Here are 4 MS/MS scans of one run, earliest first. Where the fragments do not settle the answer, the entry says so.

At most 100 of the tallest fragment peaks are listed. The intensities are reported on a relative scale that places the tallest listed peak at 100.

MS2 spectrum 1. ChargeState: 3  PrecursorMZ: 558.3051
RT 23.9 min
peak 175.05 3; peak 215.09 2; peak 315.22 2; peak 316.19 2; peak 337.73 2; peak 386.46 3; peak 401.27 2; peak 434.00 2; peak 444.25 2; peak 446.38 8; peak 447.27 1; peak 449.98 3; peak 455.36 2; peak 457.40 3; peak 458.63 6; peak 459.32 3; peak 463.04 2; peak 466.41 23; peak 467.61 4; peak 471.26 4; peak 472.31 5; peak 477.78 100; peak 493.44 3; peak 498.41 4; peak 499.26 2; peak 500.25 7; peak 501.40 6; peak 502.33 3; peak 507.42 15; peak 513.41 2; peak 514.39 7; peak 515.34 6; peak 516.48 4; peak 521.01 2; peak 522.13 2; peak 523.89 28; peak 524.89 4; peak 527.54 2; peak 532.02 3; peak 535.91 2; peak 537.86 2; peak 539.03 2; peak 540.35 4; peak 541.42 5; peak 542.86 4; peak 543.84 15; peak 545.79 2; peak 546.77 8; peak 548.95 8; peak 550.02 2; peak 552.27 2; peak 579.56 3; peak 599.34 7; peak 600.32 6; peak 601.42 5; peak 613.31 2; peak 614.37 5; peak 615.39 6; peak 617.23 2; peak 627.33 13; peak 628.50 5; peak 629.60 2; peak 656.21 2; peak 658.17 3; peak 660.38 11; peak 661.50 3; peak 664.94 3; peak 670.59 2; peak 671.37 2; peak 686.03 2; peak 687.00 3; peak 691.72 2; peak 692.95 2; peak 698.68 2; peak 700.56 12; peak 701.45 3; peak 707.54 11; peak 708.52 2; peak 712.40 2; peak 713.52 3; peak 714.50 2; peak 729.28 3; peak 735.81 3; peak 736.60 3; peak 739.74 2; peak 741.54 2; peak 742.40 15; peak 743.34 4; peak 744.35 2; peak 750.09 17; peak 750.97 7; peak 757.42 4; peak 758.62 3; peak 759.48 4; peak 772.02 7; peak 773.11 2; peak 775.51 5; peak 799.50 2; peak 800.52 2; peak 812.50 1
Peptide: LEVREDRDTITAVR
Reliability: highly likely, 95%
Mods: none
Precursor error: +1.8 ppm
Bonds covered: 8 of 13
Labelled peaks: 175.05 -> y1 +R, 446.38 -> y4 +TAV, 660.38 -> y6 +TI, 775.51 -> y7 +D, 466.41 -> y8^2 +R, 523.89 -> y9^2 +D, 477.78 -> y12^3 +VRE, 627.33 -> b5, 742.40 -> b6 +D, 507.42 -> b8^2 +RD, 700.56 -> b12^2, 750.09 -> b13^2 +V, 447.27 -> y4 M+1, 628.50 -> b5 M+1, 661.50 -> y6 M+1, 743.34 -> b6 M+1

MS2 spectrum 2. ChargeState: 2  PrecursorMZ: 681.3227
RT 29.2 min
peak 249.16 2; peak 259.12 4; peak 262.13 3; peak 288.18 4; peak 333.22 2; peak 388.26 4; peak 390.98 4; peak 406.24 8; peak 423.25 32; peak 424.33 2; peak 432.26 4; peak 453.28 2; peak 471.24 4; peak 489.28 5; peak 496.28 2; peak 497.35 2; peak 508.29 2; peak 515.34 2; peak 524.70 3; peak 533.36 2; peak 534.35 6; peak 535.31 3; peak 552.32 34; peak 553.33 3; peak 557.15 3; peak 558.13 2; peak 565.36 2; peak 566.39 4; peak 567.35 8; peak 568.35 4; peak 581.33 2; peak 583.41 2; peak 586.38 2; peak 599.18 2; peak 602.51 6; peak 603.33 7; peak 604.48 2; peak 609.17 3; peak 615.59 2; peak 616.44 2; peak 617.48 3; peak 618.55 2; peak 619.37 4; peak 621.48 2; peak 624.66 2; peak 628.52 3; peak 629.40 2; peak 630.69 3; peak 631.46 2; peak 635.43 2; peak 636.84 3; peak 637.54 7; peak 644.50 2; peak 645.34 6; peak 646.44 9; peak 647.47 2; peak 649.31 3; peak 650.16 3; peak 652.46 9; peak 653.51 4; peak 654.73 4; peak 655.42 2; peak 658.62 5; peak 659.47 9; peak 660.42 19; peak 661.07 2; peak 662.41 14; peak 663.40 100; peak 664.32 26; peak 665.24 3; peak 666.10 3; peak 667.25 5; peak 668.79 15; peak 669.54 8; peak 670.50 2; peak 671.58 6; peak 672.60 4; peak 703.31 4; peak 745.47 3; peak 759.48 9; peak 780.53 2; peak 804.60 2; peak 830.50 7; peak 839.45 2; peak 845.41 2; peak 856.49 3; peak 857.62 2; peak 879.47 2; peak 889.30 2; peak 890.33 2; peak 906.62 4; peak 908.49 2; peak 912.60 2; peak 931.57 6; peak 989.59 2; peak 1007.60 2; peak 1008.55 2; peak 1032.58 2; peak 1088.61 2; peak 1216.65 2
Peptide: no peptide assigned

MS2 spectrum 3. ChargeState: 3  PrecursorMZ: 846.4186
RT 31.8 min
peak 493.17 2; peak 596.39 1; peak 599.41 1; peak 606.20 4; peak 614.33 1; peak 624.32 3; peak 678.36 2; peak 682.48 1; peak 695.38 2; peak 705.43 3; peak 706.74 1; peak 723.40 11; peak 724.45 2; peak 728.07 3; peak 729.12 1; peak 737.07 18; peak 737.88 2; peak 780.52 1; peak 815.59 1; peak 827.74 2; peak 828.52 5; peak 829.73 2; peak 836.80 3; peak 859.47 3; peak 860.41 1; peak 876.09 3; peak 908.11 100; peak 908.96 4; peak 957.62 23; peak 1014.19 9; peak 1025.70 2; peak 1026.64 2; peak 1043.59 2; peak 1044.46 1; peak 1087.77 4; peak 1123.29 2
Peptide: EYAFLVPSAM[Oxidation]PGVSEGQVDNVRR
Reliability: highly likely, 90%
Mods: oxidation on M10
Precursor error: -1.6 ppm
Bonds covered: 5 of 22
Labelled peaks: 859.47 -> y16^2, 908.11 -> y17^2 +P, 957.62 -> y18^2 +V, 1014.19 -> y19^2 +L, 1087.77 -> y20^2 +F, 624.32 -> b5, 723.40 -> b6 +V, 493.17 -> b4-H2O, 606.20 -> b5-H2O, 705.43 -> b6-H2O, 724.45 -> b6 M+1

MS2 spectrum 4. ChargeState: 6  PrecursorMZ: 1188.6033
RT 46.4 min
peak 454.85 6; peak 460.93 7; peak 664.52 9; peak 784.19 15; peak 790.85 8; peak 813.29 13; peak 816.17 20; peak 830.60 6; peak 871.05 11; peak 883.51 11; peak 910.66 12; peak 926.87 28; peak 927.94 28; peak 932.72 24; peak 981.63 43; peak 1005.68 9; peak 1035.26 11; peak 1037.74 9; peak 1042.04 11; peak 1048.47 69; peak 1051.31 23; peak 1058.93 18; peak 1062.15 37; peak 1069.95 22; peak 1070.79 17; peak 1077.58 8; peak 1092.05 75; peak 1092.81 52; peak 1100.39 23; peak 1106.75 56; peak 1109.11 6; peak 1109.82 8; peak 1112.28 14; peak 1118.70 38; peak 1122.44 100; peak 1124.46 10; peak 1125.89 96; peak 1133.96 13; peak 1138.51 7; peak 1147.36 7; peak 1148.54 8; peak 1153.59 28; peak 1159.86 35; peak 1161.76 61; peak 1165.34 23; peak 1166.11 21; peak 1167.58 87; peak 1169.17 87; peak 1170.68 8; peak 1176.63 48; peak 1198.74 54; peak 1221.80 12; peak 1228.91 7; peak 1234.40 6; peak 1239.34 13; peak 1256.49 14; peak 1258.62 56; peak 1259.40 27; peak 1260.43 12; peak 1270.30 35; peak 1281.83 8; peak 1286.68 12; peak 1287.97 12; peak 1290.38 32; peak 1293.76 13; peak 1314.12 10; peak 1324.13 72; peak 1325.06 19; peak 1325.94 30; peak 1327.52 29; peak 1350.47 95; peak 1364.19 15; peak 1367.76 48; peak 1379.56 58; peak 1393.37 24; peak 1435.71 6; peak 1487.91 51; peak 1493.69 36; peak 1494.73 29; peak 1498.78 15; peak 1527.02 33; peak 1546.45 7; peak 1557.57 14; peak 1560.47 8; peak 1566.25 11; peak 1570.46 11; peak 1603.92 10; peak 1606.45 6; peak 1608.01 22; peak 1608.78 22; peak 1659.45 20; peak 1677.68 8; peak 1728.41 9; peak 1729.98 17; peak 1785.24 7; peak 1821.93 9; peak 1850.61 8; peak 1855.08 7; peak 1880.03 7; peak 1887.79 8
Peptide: not identified

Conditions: The sample analysed here came from Mycobacterium tuberculosis variant bovis BCG. The sample: strain: BCG; material: membrane vesicles; extract: SDS-PAGE in-gel tryptic digest. Peptides were generated by digestion with trypsin. The data come from LTQ Orbitrap Velos Pro. Expect fragment mass errors of up to 0.5 m/z.